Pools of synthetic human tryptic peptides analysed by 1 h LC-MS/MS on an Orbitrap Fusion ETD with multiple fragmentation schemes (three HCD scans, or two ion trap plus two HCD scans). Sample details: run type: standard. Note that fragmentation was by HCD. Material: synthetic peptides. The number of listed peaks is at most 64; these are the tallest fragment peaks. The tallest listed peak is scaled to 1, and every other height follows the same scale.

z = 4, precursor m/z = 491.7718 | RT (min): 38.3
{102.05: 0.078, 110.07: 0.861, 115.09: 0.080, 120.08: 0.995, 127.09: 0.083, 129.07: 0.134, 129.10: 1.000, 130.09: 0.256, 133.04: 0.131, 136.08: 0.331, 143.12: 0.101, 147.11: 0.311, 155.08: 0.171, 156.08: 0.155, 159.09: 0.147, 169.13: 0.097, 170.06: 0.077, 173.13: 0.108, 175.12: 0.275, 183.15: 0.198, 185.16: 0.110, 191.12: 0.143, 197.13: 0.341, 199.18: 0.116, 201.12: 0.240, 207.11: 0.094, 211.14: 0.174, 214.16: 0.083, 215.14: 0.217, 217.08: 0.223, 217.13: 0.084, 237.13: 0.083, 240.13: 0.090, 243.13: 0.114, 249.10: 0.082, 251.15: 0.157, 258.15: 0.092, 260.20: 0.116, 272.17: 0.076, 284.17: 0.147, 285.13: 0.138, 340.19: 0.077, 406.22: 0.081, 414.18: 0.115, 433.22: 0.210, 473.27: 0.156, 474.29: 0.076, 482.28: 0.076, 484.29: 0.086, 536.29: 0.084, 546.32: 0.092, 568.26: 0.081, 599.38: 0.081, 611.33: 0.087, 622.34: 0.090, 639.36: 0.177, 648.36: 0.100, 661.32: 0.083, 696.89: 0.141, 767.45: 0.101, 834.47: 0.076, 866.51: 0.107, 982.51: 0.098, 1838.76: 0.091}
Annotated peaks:
y1+ 147.11
y2+ 284.17
y6+ 639.36
y7+ 767.45
y8+ 866.51
y12++ 648.36
y13++ 696.89
b2+ 243.13
y1-H2O+ 129.10
y1-NH3+ 130.09
y6-NH3+ 622.34
a1+ 102.05
a2+ 215.14
int(PGMQ) 414.18
immonium H 110.07
Interpretation: EITDLPGMQIVKQGAVHK, 90%
Modified residues: none; Monoisotopic mass: 1963.0561 Da; Bond coverage: 8 of 17; Measured neutral mass: 1963.058 Da; Stretches of unproven order: E1-I2, T3-L5, G7-I10, Q13-V16